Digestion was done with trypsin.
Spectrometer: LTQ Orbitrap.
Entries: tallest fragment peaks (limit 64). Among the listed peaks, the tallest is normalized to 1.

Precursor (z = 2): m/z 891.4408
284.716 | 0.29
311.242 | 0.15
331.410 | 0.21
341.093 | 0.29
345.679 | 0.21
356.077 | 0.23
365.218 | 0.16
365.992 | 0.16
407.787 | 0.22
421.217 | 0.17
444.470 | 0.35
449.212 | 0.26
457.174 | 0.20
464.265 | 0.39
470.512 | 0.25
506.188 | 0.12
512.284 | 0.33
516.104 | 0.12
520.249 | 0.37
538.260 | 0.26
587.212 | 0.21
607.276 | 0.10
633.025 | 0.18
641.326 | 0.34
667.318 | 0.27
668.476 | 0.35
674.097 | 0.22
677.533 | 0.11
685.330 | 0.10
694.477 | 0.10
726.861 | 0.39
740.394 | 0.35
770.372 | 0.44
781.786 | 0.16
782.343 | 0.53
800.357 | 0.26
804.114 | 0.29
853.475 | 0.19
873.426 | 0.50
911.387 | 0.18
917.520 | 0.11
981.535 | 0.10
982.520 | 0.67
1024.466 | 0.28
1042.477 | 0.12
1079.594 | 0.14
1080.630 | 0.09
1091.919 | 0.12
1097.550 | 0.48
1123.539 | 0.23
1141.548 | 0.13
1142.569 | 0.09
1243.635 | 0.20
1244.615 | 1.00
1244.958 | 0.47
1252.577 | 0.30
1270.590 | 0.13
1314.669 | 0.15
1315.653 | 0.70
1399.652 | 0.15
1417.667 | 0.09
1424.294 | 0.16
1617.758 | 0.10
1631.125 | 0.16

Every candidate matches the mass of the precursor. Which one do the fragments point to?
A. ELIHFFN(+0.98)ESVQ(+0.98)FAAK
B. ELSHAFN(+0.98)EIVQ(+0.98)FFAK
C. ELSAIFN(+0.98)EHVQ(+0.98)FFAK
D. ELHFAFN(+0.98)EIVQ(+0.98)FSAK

ELSHAFN(+0.98)EIVQ(+0.98)FFAK, option B. How many b and y ions does each candidate match? 1 for A, 18 for B, 10 for C and 1 for D.

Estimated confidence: 99%
Marked peaks: 1244.615 is y10; 1315.653 is y11; 982.520 is y8; 782.343 is b7-H2O; 1097.550 is y9; 770.372 is y13++; 726.861 is y12++; 520.249 is b5-H2O; 740.394 is y6; 641.326 is y5; 512.284 is y4; 1252.577 is b11-H2O; 1024.466 is b9-H2O; 667.318 is b6-H2O; 800.357 is b7; 449.212 is b4-H2O; 538.260 is b5; 1123.539 is b10-H2O; 853.475 is y7; 911.387 is b8-H2O; 365.218 is y3; 1399.652 is b12-H2O; 1270.590 is b11; 1141.548 is b10; 1042.477 is b9; 1617.758 is b14-H2O; 685.330 is b6; 1417.667 is b12